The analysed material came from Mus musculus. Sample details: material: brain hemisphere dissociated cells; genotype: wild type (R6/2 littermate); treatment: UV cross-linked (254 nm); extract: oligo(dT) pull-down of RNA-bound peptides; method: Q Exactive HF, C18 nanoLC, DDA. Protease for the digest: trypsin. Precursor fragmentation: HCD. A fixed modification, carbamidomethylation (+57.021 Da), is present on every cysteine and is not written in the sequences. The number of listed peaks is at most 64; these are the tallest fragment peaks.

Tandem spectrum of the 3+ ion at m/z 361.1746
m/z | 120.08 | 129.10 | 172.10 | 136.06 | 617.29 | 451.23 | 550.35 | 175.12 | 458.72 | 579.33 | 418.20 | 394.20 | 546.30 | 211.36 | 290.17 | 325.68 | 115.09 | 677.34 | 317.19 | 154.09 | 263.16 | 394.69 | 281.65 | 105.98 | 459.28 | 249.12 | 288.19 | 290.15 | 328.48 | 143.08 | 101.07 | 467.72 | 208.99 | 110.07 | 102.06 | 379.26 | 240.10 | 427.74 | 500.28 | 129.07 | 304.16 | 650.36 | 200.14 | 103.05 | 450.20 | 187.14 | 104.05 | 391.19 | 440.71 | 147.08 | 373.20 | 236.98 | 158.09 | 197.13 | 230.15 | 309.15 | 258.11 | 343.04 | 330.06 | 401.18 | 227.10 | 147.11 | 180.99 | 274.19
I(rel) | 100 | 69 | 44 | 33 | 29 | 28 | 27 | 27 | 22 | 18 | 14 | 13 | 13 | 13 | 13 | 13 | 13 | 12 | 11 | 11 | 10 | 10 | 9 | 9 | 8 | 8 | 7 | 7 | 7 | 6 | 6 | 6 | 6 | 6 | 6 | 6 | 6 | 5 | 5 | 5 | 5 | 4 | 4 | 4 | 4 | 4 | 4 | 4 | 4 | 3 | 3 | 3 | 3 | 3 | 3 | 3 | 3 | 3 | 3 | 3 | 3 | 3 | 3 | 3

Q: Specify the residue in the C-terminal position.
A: It is arginine (R).

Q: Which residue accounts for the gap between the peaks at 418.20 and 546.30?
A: The distance between the peaks is 128.10, which fits the residue mass of lysine (K), 128.09.

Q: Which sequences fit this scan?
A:
1. FEQMKQDR, almost certain, 99%

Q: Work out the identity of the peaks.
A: 101.07 [imm. Q] | 102.06 [imm. E] | 104.05 [imm. M] | 120.08 [imm. F] | 158.09 [y1-17] | 175.12 [y1] | 249.12 [a2] | 290.15 [y2] | 394.20 [y6-18(2+)] | 394.69 [y6-17(2+)] | 401.18 [y3-17] | 418.20 [y3] | 458.72 [y7-18(2+)] | 467.72 [y7(2+)] | 546.30 [y4] | 677.34 [y5]

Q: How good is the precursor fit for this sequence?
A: From the calculated m/z, 361.1747, an error of -0.2 ppm follows.